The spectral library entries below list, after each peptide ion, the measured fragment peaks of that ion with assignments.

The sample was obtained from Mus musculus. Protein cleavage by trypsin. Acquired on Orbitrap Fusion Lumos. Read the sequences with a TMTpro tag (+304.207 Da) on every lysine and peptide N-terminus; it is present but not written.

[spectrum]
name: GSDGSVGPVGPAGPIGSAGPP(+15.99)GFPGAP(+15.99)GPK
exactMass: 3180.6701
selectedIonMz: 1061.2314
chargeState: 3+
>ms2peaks
138.0549/0.03
155.0816/0.10 <internal GP>
171.0763/0.03 <internal P(+15.99)G>
183.1491/0.06
226.1186/0.09 <internal GPA>
230.1701/0.04
254.1497/0.02 <internal VGP>
268.1293/0.05 <internal GPP(+15.99)>
268.1655/0.03 <internal GPI>
283.1402/0.03 <internal GPAG>
285.1558/0.04
290.1500/0.04
305.2143/0.04 <whole tag>
318.1450/0.02 <internal P(+15.99)GF>
325.1506/0.03 <internal GPP(+15.99)G>
362.2358/0.03 <b1>
387.2029/0.13
408.2607/0.03
415.1977/0.08 <internal PP(+15.99)GF>
436.2557/0.02 <internal PAGPI>
444.2242/0.04
449.2675/0.02 <b2>
451.3199/0.05 <y1>
465.2824/0.03
472.2190/0.05 <internal P(+15.99)GFPG>
479.2617/0.03 <internal PVGPAG>
489.2792/0.02
493.2769/0.05 <internal PAGPIG>
515.2615/0.02
543.2557/0.03 <internal P(+15.99)GFPGA>
548.3729/0.25 <y2>
564.2952/0.15 <b3>
605.3948/0.08 <y3>
612.3143/0.04
621.3169/0.04 <b4>
640.3083/0.04
690.3403/0.05 <b5-H2O>
697.3306/0.02
707.8871/0.02 <y12^2>
708.3494/0.21 <b5>
717.4387/0.03
718.4414/1.00 <y4>
761.4104/0.02
779.4212/0.08 <a6>
789.4064/0.07 <b6-H2O>
789.4797/0.08 <y5>
807.4158/0.28 <b6>
846.4240/0.02 <b7-H2O>
846.5004/0.05 <y6>
864.4381/0.32 <b7>
943.5521/0.57 <y7>
961.4937/0.05 <b8>
1032.5625/0.12
1042.5492/0.02 <b9-H2O>
1090.6178/0.04 <y8>
1117.5801/0.19 <b10>
1147.6403/0.02 <y9>
1257.6746/0.03 <a12>
1260.6870/0.06 <y10>
1285.6688/0.09 <b12>
1342.6901/0.09 <b13>
1357.7430/0.24 <y11>
1414.7615/0.03 <y12>
1877.1207/0.02
Confidence: fairly confident, 90%

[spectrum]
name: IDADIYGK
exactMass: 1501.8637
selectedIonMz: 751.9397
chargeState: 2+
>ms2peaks
110.0712/0.33
110.5787/0.04
117.5501/0.04
118.0448/0.04
120.0808/0.07
142.9373/0.04
149.2031/0.08
149.2216/0.07
155.0921/0.08
175.1188/0.13
179.1697/0.05
213.4615/0.05
218.8341/0.05
230.1700/0.40
233.1799/0.13
249.5021/0.06
254.5567/0.05
305.2142/0.37 <whole tag>
321.2090/0.06
327.1301/0.08
335.1878/0.06
386.6929/0.06
388.2885/0.11
390.3034/0.26 <a1>
418.2985/0.41 <b1>
442.8966/0.07
451.3200/0.47 <y1>
475.4189/0.07
508.3418/0.45 <y2>
533.3258/0.61 <b2>
541.2416/0.06
591.0605/0.06
604.3624/0.16 <b3>
611.7823/0.06
671.4043/0.36 <y3>
678.4446/0.11
719.3895/1.00 <b4>
756.3336/0.34
784.4905/0.29 <y4>
801.4119/0.07
804.4781/0.09 <a5>
828.4084/0.07
832.4727/0.39 <b5>
855.4021/0.16
890.5273/0.31
894.4814/0.08
899.5136/0.10 <y5>
969.4902/0.10
970.5517/0.20 <y6>
995.5317/0.20 <b6>
1001.5646/0.08
1013.4839/0.12
1052.5645/0.12 <b7>
1070.5558/0.13
1085.5790/0.28 <y7>
1094.0773/0.07
1097.5326/0.14
1327.7305/0.09
1329.7391/0.08
1341.7449/0.16
1342.7328/0.50
1345.7460/0.29
Confidence: confident, 99%